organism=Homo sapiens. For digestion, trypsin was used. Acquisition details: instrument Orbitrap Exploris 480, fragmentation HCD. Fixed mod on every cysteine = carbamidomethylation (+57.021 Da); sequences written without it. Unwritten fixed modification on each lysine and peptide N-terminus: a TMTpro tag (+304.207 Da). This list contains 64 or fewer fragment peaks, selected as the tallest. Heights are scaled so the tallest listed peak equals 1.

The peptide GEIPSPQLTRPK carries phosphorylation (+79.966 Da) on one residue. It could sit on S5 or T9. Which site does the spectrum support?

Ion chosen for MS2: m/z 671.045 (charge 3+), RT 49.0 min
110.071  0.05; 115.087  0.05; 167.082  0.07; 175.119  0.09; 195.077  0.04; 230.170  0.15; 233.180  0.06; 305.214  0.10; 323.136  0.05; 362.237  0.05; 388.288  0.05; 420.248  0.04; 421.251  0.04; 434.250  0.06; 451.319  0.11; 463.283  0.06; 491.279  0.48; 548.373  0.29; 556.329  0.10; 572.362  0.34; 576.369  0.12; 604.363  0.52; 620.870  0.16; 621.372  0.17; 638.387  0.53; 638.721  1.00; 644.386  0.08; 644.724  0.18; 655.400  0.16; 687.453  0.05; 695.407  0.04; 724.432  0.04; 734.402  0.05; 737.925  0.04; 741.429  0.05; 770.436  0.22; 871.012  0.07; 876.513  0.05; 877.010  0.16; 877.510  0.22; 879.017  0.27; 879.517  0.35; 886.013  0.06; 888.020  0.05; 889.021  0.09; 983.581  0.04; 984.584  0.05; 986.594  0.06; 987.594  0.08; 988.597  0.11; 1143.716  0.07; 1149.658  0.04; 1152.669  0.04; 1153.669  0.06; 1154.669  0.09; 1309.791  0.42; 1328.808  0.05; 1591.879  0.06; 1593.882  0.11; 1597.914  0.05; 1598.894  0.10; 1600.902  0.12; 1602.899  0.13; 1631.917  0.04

Site: S5. Peptide: GEIPS[Phospho]PQLTRPK. Evidence: y7 2+ at 572.362 and y7 at 1143.716. Fits S5. Does not fit T9.

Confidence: very high
Interpreted peaks: p-H3PO4 3+ M+1 (638.721), p-H3PO4 3+ (638.387), b3 (604.363), b2 (491.279), y9-H3PO4 (1309.791), y7 2+ (572.362), y2 (548.373), b5-H3PO4 (770.436), y9-H3PO4 2+ (655.400), a3 (576.369), y1 (451.319), whole tag (305.214), y7 (1143.716), a2 (463.283), b1 (362.237), y3-NH3 (687.453)